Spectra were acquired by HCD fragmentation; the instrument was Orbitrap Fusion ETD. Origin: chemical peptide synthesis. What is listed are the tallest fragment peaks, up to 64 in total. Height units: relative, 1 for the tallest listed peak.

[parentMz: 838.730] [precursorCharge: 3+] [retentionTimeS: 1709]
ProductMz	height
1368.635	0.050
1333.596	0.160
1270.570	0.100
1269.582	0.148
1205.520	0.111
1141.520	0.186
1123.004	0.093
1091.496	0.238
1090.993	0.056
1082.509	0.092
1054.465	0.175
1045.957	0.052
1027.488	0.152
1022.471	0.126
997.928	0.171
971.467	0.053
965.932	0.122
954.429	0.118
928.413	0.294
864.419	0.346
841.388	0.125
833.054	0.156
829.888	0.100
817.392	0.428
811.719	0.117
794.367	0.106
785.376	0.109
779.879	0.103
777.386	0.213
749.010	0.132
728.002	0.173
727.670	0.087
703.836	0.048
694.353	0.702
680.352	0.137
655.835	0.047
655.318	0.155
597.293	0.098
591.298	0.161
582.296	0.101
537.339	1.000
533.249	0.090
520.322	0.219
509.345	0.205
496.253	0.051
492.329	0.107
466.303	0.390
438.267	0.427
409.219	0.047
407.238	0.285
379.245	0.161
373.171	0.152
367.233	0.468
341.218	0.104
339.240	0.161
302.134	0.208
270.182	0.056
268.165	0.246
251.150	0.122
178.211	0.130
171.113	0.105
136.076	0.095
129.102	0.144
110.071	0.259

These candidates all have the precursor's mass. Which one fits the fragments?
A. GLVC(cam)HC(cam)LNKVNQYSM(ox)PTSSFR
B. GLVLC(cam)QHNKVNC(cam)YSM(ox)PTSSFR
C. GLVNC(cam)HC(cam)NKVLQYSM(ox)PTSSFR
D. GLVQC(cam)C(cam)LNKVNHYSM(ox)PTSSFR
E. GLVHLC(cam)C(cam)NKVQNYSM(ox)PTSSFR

E, that is, GLVHLC(cam)C(cam)NKVQNYSM(ox)PTSSFR.

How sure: secure
Ion assignments:
409.219	y3
496.253	y4
597.293	y5
694.353	y6
841.388	y7
928.413	y8
1091.496	y9
1205.520	y10
1333.596	y11
997.928	y16++
1054.465	y17++
1123.004	y18++
749.010	y18+++
171.113	b2
270.182	b3
407.238	b4
520.322	b5
680.352	b6
954.429	b8
1082.509	b9
591.298	b10++
655.318	b11++
777.386	y7-CH4SO
864.419	y8-CH4SO
1027.488	y9-CH4SO
1141.520	y10-CH4SO
1269.582	y11-CH4SO
1368.635	y12-CH4SO
965.932	y16-CH4SO++
1022.471	y17-CH4SO++
1045.957	y17-NH3++
1090.993	y18-CH4SO++
533.249	b9-NH3++
582.296	b10-H2O++
703.836	b12-NH3++
785.376	b13-NH3++
379.245	a4
492.329	a5
817.392	prec-CH4SO+++
833.054	prec-NH3+++
373.171	int PTSS
110.071	immonium H
136.076	immonium Y
1270.570	y11-CH4SO M+1